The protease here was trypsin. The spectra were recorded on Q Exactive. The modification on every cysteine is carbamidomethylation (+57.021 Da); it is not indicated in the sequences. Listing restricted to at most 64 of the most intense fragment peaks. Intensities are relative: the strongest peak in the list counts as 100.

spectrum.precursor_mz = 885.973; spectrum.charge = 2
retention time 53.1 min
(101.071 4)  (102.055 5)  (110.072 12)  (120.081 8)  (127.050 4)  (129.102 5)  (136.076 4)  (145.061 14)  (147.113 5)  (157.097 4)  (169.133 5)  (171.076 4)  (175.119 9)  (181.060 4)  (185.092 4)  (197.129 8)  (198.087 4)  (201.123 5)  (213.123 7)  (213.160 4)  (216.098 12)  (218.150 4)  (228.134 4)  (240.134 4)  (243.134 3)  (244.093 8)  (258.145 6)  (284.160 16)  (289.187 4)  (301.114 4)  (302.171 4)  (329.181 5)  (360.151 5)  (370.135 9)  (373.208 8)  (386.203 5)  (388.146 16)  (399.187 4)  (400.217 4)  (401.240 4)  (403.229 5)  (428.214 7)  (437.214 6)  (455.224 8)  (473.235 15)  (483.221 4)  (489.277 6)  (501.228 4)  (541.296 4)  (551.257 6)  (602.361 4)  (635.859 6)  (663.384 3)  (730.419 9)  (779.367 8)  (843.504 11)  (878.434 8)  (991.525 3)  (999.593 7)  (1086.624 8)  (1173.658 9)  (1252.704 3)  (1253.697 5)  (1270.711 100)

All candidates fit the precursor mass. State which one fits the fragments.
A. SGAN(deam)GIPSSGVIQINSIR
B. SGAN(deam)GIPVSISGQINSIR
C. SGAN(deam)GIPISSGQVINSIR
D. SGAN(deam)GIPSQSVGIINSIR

Selected: A, SGAN(deam)GIPSSGVIQINSIR. Matched b and y ions per candidate: 14 for A, 11 for B, 10 for C and 11 for D.

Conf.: 98%
Fragment assignments: immonium Q (101.071); b2-H2O (127.050); GV-CO internal (129.102); b2 (145.061); GV internal (157.097); y1 (175.119); PS internal (185.092); b3-H2O (198.087); SI internal (201.123); VI internal (213.160); b3 (216.098); IN internal (228.134); GAN(deam) internal (244.093); GAN(deam)G internal (301.114); a5 (360.151); b5-H2O (370.135); b5 (388.146); PSSGV internal (428.214); a6 (473.235); b6-H2O (483.221); y4 (489.277); b6 (501.228); PSSGVI internal (541.296); y5 (602.361); y12^2 (635.859); y6 (730.419); y7 (843.504); y9 (999.593); y10 (1086.624); y11 (1173.658); y12-H2O (1252.704); y12-H2O+i (1253.697); y12 (1270.711)